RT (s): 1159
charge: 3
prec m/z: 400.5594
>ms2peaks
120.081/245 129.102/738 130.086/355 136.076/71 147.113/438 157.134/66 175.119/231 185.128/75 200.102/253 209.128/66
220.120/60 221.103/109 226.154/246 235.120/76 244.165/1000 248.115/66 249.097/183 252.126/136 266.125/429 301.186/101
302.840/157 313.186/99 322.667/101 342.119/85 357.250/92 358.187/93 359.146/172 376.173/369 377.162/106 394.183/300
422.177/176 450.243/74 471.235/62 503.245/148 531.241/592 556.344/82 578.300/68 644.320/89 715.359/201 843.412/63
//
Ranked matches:
1. HQQHLAQLPK (very high)
Mods: none; Precursor error: -0.6 ppm; Matched intensity: 75%; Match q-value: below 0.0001; Source protein: CDP-diacylglycerol--serine O-phosphatidyltransferase (pssA, B4EUX8); Location: 11-20; Residues the ladder does not order: H1-Q2
Explained peaks:
147.11	y1
244.17	y2
357.25	y3
556.34	y5
266.13	b2
394.18	b3
531.24	b4
644.32	b5
322.67	b5^2
715.36	b6
358.19	b6^2
129.10	y1-18
130.09	y1-17
226.15	y2-18
248.12	b2-18
249.10	b2-17
376.17	b3-18
503.25	a4
157.13	internal LA-28
185.13	internal LA
200.10	internal AQ
313.19	internal LAQ
450.24	internal QHLA

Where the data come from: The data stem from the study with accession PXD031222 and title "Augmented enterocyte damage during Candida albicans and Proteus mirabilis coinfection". The study covers Candida albicans and Proteus mirabilis HI4320. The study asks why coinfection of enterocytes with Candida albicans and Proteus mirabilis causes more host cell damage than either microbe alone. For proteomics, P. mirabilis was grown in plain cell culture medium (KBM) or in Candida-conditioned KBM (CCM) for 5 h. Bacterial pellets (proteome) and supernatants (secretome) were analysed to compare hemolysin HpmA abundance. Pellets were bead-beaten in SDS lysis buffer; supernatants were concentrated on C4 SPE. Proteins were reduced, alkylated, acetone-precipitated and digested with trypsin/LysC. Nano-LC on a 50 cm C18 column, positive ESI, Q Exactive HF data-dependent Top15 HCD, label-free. Sample details: strain: HI4320; medium: KBM cell culture medium; treatment: none (unconditioned medium); time: 5 h. Digestion protease: trypsin. These spectra were measured on Q Exactive HF.